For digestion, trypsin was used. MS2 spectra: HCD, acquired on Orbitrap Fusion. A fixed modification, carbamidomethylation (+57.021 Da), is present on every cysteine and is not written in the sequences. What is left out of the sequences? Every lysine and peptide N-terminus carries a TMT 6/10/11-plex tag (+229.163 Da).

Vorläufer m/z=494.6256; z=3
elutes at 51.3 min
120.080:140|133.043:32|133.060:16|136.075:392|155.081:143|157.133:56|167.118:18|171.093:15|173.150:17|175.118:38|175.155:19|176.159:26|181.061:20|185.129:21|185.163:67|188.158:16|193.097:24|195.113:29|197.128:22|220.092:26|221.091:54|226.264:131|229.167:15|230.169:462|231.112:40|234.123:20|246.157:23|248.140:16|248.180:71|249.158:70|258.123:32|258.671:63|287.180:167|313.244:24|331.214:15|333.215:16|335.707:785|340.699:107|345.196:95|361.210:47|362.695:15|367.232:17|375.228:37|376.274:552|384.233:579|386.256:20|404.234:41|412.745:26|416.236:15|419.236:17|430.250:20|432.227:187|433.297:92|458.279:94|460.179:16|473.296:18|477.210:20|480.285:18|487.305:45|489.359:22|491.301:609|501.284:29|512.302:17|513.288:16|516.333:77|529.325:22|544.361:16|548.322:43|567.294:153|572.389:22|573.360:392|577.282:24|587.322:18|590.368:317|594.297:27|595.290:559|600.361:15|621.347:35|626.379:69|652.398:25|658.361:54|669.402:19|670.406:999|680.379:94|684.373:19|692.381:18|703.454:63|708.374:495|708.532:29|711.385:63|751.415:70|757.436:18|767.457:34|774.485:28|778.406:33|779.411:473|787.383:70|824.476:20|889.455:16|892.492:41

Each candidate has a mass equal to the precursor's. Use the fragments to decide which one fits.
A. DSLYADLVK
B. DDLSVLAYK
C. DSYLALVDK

Chosen: C (DSYLALVDK). Ion matches (b and y): 7 for A, 2 for B and 12 for C.

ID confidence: 0.99
Peak assignments:
136.075,imm. Y
157.133,int. LA-CO
185.129,int. LA
230.169,intact tag
246.157,y(2)^2
345.196,b(1)
376.274,y(1)
404.234,a(2)
432.227,b(2)
491.301,y(2)
567.294,a(3)
577.282,b(3)-H2O
590.368,y(3)
595.290,b(3)
680.379,a(4)
703.454,y(4)
708.374,b(4)
751.415,a(5)
774.485,y(5)
779.411,b(5)
892.492,b(6)